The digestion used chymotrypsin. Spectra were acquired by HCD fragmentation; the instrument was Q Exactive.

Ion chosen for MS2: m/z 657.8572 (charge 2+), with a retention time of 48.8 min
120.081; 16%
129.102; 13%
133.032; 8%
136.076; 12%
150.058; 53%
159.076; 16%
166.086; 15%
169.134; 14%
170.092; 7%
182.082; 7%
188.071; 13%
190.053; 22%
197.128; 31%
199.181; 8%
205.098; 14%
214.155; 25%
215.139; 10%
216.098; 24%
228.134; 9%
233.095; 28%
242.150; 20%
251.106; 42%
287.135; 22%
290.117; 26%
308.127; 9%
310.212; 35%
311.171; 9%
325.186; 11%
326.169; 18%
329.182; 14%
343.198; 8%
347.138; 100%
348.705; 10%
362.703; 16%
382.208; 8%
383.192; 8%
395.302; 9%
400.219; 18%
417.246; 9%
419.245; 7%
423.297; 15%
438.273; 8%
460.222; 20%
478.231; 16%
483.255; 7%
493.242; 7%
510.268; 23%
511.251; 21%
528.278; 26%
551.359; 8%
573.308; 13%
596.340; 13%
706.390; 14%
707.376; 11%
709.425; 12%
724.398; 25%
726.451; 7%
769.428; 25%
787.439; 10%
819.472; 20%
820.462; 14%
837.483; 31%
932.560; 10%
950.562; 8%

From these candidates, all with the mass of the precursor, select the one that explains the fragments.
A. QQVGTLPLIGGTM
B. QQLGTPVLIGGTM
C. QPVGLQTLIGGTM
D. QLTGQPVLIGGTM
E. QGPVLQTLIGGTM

D, peptide QLTGQPVLIGGTM.

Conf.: 0.99
Ions assigned: [(150.06, "y1+"), (251.11, "y2+"), (308.13, "y3+"), (478.23, "y5+"), (787.44, "y8+"), (242.15, "b2+"), (343.20, "b3+"), (400.22, "b4+"), (528.28, "b5+"), (724.40, "b7+"), (837.48, "b8+"), (950.56, "b9+"), (233.10, "y2-H2O+"), (290.12, "y3-H2O+"), (347.14, "y4-H2O+"), (460.22, "y5-H2O+"), (573.31, "y6-H2O+"), (769.43, "y8-H2O+"), (325.19, "b3-H2O+"), (326.17, "b3-NH3+"), (382.21, "b4-H2O+"), (383.19, "b4-NH3+"), (510.27, "b5-H2O+"), (511.25, "b5-NH3+"), (706.39, "b7-H2O+"), (707.38, "b7-NH3+"), (819.47, "b8-H2O+"), (820.46, "b8-NH3+"), (932.56, "b9-H2O+"), (214.16, "a2+"), (159.08, "int(TG)"), (169.13, "int(PV-CO)"), (197.13, "int(PV)"), (215.14, "int(LT)"), (216.10, "int(GGT)"), (228.13, "int(IGG)"), (287.14, "int(TGQ)"), (310.21, "int(PVL)"), (329.18, "int(IGGT)"), (423.30, "int(PVLI)"), (438.27, "int(QPVL)")]